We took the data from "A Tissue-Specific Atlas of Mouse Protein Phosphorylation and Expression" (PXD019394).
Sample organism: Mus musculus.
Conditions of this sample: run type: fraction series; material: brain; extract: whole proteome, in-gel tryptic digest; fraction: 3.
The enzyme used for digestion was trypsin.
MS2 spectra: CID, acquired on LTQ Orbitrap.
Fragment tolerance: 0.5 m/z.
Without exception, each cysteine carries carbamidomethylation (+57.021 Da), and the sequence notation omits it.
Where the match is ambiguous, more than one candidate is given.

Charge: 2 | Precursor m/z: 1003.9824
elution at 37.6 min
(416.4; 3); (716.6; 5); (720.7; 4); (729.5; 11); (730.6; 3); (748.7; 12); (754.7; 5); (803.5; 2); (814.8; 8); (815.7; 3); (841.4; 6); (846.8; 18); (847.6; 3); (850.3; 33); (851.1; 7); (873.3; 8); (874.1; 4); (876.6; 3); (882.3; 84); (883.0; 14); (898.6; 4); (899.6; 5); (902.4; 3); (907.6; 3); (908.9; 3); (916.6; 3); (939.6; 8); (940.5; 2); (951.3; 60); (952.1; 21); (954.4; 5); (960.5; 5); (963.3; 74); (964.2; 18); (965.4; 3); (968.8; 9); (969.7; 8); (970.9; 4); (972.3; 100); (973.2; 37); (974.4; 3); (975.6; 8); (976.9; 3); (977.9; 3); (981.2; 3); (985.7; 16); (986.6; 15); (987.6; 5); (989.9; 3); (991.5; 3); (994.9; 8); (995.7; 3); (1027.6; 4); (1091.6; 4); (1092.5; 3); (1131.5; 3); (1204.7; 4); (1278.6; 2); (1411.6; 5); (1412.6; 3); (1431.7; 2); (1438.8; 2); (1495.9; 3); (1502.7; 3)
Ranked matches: {"EDAPVGPHLQSM(ox)PSEQIR": "confident"}
Modifications: oxidation on M12 | Formula: C84H135N25O30S | Calculated monoisotopic mass: 2005.9527 Da | Bonds covered: 11 of 17 | Protein: Eukaryotic translation initiation factor 3 subunit A (Eif3a, P23116) | Protein positions: 503-520 | Residues the ladder does not order: P4-V5, P7-H8, P13-E15, Q16-R18
Peaks accounted for: 416.4 y3, 729.5 y6, 730.6 y6 isotope, 748.7 y13^2, 803.5 b8, 846.8 y15^2, 873.3 y16-H2O^2, 876.6 y7, 882.3 y16^2, 898.6 b9-H2O, 916.6 b9, 939.6 y17^2, 963.3 y8, 964.2 y8 isotope, 1027.6 b10-NH3, 1091.6 y9, 1092.5 y9 isotope, 1131.5 b11, 1204.7 y10, 1278.6 b12, 1438.8 y12, 1495.9 y13